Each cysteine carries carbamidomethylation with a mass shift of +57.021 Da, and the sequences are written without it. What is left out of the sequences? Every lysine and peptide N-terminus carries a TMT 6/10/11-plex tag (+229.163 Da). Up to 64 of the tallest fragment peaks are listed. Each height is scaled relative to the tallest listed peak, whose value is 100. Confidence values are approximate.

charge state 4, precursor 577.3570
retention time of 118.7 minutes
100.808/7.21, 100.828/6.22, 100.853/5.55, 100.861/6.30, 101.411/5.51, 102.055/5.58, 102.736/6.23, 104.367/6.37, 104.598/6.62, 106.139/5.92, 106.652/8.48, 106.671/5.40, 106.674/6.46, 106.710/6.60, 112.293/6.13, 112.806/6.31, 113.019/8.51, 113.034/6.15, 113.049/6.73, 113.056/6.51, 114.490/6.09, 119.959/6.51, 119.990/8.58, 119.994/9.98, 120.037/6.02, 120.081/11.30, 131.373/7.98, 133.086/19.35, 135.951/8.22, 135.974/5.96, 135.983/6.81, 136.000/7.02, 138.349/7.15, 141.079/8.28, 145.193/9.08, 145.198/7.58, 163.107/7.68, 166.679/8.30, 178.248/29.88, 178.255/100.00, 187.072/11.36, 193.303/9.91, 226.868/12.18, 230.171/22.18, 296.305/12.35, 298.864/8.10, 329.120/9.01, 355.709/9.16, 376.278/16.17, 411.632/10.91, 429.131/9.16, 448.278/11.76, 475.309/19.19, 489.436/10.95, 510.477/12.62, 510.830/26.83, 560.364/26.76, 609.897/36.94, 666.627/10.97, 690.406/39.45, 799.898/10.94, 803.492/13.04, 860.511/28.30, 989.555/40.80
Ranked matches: {"FAELLGEVVVADTKK": "99%"}
Elemental formula: C98[13C]12H183N20[15N]3O29
Error: +5.3 ppm
Matched intensity: 36%
Protein match: Rubrerythrin (Dhaf_4567, B8FWS0)
Protein positions: 109-123
Protein's organism: Desulfitobacterium hafniense
Interpreted peaks: 102.055 imm E, 120.081 imm F, 230.171 intact tag, 376.278 y1, 448.278 b2, 475.309 y4^2, 510.830 y5^2, 560.364 y6^2, 609.897 y7^2, 690.406 b4, 803.492 b5, 860.511 b6, 989.555 b7

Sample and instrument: Source species: Desulfitobacterium hafniense DCB-2. Experimental condition: strain: DCB-2; material: cells; extract: OFF-Gel peptide fraction; fraction: 03. The peptides result from digestion with trypsin. Instrument: Orbitrap Fusion Lumos (fragmentation by HCD).